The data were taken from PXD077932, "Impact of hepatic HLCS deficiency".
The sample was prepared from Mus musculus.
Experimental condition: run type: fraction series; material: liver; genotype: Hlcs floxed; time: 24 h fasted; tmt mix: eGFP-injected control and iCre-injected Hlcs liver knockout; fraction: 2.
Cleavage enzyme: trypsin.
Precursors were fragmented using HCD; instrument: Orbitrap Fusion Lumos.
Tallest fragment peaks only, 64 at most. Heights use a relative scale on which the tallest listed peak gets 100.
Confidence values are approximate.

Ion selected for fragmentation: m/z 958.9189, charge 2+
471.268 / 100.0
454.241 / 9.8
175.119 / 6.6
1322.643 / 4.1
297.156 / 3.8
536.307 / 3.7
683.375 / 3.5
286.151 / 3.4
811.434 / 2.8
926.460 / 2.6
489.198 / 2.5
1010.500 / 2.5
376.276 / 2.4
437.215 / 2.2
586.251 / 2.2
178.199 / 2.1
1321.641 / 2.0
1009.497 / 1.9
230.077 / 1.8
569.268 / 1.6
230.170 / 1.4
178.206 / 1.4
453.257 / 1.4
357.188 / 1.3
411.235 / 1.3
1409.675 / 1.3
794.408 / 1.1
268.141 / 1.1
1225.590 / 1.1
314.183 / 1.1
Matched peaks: {"230.08": "b2+", "230.17": "intact tag", "376.28": "y1+", "536.31": "y2+", "683.38": "y3+", "794.41": "y4-NH3+", "811.43": "y4+", "926.46": "y5+", "1009.50": "y6-CH4SO+", "1321.64": "y9-CH4SO+"}
Candidate: DNSQSPSQM[+15.9949]DQFC[+57.0215]K[+229.1629] - strong
Precursor mass error: -0.6 ppm; Intensity explained: 13%; Cleavages seen: 6 of 13; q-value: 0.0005; Organism: Mus musculus; Measured neutral mass: 1915.823 Da